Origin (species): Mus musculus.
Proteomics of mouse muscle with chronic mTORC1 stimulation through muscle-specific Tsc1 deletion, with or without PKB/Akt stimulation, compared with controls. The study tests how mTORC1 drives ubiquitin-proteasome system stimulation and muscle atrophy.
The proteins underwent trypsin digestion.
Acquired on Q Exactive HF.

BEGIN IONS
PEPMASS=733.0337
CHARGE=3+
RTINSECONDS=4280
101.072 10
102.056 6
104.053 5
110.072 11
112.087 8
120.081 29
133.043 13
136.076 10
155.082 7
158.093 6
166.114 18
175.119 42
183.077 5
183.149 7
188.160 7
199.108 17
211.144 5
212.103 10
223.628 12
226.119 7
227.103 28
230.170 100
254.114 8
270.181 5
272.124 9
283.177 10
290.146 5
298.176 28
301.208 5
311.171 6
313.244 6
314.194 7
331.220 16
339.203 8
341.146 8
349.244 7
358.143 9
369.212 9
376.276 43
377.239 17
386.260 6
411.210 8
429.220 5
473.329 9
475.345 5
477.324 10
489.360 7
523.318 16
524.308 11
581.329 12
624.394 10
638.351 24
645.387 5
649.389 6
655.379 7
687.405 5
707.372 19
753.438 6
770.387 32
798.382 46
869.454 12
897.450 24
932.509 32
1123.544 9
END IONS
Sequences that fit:
1) [TMT6plex]-FFGGC[Carbamidomethyl]VPEMALTPDDRR 0.99
PTMs: a TMT 6/10/11-plex tag on the N-terminus and carbamidomethylation on C5; Formula: C93[13C]4H150N25[15N]O28S2; Monoisotopic mass: 2196.0659 Da; Precursor error: +6.1 ppm; Backbone bonds with an ion: 10 of 16; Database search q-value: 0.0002; From protein: Methionine--tRNA ligase, cytoplasmic (Mars1, Q68FL6); Order taken from the database: P7-E8, M9-D14
Peak labels:
| m/z | ion |
|---|---|
| 230.170 | whole tag |
| 798.382 | b5 |
| 175.119 | y1 |
| 770.387 | a5 |
| 120.081 | F immonium |
| 638.351 | b4 |
| 897.450 | b6 |
| 166.114 | y2²⁺ |
| 377.239 | b1 |
| 331.220 | y2 |
| 133.043 | C(cam) immonium |
| 581.329 | b3 |
| 869.454 | a6 |
| 223.628 | y3²⁺ |
| 524.308 | b2 |
| 358.143 | internal PEM |
| 1123.544 | b8 |
| 112.087 | R-NH3 immonium |
| 349.244 | a1 |
| 314.194 | y2-NH3 |
| 158.093 | y1-NH3 |
| 102.056 | E immonium |
| 104.053 | M immonium |
| 429.220 | y3-NH3 |